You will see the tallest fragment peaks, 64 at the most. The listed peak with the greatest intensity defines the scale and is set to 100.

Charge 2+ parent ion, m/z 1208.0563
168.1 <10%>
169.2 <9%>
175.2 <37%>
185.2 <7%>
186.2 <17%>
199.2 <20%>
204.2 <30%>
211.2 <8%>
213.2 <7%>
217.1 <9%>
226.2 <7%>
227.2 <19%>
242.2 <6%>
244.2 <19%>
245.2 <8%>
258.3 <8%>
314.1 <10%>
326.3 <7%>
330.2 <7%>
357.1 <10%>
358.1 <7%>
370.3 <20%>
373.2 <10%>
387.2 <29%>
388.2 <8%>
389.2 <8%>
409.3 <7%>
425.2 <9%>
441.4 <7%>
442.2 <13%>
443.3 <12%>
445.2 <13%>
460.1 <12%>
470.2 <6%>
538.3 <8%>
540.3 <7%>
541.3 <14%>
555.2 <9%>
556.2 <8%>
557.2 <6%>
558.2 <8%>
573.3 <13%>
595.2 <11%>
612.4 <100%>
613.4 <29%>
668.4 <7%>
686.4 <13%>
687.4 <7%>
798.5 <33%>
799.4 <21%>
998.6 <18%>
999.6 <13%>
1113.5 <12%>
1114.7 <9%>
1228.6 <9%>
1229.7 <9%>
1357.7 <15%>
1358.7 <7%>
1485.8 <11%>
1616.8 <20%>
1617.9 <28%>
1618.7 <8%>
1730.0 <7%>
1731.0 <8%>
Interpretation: IIQDSEIMQEDDSLWPQPDR
Match probability: 99%
Modifications: none | Elemental formula: C103H159N27O38S | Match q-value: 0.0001 | Protein match: Protein mago nashi homolog (LOC724628, A0A7M7L8I8) | Position in protein: 63-82 | Protein's organism: Apis mellifera
Matched peaks: 175.2 = y1; 199.2 = a2; 227.2 = b2; 370.3 = y3-NH3; 387.2 = y3; 388.2 = y3 isotope; 442.2 = a4; 470.2 = b4; 540.3 = b5-NH3; 595.2 = y5-NH3; 612.4 = y5; 613.4 = y5 isotope; 668.4 = b6-H2O; 686.4 = b6; 687.4 = b6 isotope; 798.5 = y6; 998.6 = y8; 999.6 = y8 isotope; 1113.5 = y9; 1114.7 = y9 isotope; 1228.6 = y10; 1229.7 = y10 isotope; 1357.7 = y11; 1358.7 = y11 isotope; 1485.8 = y12; 1616.8 = y13; 1617.9 = b14; 1618.7 = b14 isotope; 1730.0 = y14; 1731.0 = y14 isotope

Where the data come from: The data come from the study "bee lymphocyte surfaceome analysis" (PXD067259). Sample origin: Apis mellifera. The study maps the cell surface proteome (surfaceome) of honey bee hemocytes to catalogue proteins that mediate immune cell interactions. Hemocytes were shaved with trypsin to release surface peptides, which were analysed by shotgun proteomics alongside transcriptomics. Sample details: material: hemocytes; extract: cell-surface tryptic shaving peptides. Digestion of the proteins employed trypsin. MS/MS on Orbitrap Exploris 240, fragmentation by HCD. Fragment tolerance: 0.5 m/z.